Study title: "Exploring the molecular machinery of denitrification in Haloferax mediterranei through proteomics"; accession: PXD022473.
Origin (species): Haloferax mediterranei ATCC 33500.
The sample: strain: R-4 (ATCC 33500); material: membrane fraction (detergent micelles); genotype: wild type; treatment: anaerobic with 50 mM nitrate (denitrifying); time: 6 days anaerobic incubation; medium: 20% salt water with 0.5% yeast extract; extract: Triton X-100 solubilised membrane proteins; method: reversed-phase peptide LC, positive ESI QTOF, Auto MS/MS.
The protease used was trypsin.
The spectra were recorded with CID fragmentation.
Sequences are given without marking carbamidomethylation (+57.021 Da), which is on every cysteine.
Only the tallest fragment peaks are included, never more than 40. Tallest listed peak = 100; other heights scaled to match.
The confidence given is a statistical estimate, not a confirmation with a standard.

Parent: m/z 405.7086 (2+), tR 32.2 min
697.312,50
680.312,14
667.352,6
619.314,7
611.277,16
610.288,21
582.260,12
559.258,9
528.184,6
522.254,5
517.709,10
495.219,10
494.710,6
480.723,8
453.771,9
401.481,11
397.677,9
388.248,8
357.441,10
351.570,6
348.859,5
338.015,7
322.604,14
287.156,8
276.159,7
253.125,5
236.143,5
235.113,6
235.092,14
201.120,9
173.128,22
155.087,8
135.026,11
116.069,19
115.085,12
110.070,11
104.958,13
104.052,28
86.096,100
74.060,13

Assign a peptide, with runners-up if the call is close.
LSDELHP
Confidence: 85%

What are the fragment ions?
86.10 [L/I immonium] | 110.07 [H immonium] | 116.07 [y1] | 173.13 [a2] | 201.12 [b2] | 253.13 [y2] | 610.29 [y5] | 697.31 [y6]

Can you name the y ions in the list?
y1, y2, y5 and y6.